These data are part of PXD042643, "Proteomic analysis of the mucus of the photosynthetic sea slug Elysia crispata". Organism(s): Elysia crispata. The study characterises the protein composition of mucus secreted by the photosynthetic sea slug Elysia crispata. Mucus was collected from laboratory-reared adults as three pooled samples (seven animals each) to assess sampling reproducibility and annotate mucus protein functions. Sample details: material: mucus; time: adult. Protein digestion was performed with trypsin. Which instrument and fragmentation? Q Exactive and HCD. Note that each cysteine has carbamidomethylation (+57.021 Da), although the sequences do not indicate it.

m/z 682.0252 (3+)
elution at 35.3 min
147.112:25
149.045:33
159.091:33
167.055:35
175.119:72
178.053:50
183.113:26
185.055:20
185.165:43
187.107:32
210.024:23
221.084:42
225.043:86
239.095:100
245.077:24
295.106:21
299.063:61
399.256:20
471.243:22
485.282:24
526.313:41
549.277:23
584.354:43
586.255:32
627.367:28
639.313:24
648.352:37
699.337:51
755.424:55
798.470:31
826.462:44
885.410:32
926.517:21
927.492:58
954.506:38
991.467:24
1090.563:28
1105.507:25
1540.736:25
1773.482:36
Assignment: RLQQTQAQVDEVVNIM(+15.99)R (99%)
Mods: oxidation on M16
Molecular formula: C84H146N28O29S
Matched intensity: 34%
Cleavages seen: 8 of 16
From protein: V-SNARE coiled-coil homology domain-containing protein (RRG08_034180, A0AAE1ED00)
Protein positions: 28-44
Species: Elysia crispata
Precursor neutral mass: 2043.054 Da
Annotation: y1 at 175.119; y8-CH4SO at 927.492; b6 at 755.424; b7 at 826.462; y5-CH4SO at 584.354; b4 at 526.313; b8 at 954.506; y5 at 648.352; y9 at 1090.563; b5 at 627.367; y4-CH4SO at 485.282; y4 at 549.277; a8 at 926.517